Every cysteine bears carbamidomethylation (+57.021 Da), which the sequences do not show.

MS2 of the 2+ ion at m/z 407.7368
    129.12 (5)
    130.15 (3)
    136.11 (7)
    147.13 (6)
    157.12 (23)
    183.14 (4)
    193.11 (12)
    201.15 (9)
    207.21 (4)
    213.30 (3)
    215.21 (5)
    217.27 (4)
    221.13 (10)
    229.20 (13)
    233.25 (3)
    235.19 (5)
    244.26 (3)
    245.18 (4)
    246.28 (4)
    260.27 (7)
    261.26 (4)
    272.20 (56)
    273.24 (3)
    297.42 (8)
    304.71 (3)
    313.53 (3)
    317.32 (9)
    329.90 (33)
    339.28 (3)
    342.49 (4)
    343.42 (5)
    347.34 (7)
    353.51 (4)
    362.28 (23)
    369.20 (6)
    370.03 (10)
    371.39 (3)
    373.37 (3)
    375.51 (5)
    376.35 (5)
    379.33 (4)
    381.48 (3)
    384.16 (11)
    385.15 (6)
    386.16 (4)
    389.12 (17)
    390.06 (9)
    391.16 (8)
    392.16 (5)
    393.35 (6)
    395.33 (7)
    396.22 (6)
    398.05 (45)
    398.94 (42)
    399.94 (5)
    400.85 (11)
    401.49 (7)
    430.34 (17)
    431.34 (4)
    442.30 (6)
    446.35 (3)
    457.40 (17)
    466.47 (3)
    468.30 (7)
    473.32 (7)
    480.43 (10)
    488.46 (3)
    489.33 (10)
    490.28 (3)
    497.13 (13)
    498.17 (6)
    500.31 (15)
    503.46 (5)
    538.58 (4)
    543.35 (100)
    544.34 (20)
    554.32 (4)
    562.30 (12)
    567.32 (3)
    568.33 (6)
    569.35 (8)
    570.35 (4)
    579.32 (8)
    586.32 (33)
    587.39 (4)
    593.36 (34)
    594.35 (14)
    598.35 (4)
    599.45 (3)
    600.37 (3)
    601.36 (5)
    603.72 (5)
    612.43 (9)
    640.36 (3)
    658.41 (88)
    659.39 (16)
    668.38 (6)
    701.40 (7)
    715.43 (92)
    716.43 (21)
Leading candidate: VGDPVSLK - near certain
PTMs: none
Elemental formula: C36H63N9O12
Theoretical neutral mass: 813.4596 Da
Error: -0.7 ppm
Backbone bonds with an ion: 7 of 7
Ions assigned: 147.13 = y1, 157.12 = b2, 260.27 = y2, 272.20 = b3 or y5^2, 329.90 = y6^2, 347.34 = y3, 369.20 = b4, 446.35 = y4, 468.30 = b5, 543.35 = y5, 544.34 = y5 isotope, 658.41 = y6, 659.39 = y6 isotope, 668.38 = b7, 715.43 = y7, 716.43 = y7 isotope

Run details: Taxonomy: Magallana gigas. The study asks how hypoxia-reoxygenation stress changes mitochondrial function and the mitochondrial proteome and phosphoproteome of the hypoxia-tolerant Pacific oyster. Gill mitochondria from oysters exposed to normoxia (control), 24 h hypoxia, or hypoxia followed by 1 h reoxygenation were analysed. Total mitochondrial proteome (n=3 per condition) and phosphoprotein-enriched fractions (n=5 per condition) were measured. Sample conditions: material: gill mitochondria; extract: phosphoprotein-enriched mitochondrial proteins. The digest was prepared with trypsin. Fragmentation = CID. Low-resolution MS/MS; allow 0.5 m/z on fragment masses.